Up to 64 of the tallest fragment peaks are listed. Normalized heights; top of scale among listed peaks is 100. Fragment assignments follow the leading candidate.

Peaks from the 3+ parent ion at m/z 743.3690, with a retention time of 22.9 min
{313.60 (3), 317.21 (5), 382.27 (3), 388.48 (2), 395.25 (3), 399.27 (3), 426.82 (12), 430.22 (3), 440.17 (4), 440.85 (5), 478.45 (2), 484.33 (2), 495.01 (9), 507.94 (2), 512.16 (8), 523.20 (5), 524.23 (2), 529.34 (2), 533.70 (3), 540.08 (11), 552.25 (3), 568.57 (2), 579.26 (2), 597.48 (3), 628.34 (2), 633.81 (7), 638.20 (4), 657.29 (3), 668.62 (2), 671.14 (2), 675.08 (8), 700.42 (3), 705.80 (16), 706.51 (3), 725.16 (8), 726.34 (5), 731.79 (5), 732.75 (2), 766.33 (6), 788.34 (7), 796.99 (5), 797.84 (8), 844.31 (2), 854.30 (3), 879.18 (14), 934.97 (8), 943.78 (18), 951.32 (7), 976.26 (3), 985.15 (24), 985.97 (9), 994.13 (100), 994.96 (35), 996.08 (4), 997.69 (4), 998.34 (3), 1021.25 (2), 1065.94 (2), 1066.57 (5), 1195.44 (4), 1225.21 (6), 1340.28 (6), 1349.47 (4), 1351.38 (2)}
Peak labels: y4 (523.20), y5 (638.20), y6 (766.33), y13++ (797.84), y15++ (943.78), y16++ (994.13), y17+++ (705.80), b11 (1349.47), b12++ (731.79), y16-H2O++ (985.15), y14++ or y7 (879.18), y4 isotope (524.23)
Top candidate: IKTEYEEQVNDLKDGYQR, 0.99
Elemental formula: C96H150N26O35 | Precursor error: +4.3 ppm | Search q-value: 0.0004 | Protein match: Septation ring formation regulator EzrA (ezrA, A0A2T5IR57) | Protein positions: 225-242 | Organism: Trichococcus patagoniensis | Neutral mass: 2227.085 Da

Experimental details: The specimen is from Trichococcus patagoniensis. Recorded for this sample: strain: DSM 18806T; material: cells; treatment: growth at 0 °C; extract: French press lysate, in-gel tryptic digest; fraction: gel slice b. Digestion: trypsin. Fragmentation by CID; spectra measured on LTQ Orbitrap. Low-resolution MS/MS; allow 0.5 m/z on fragment masses.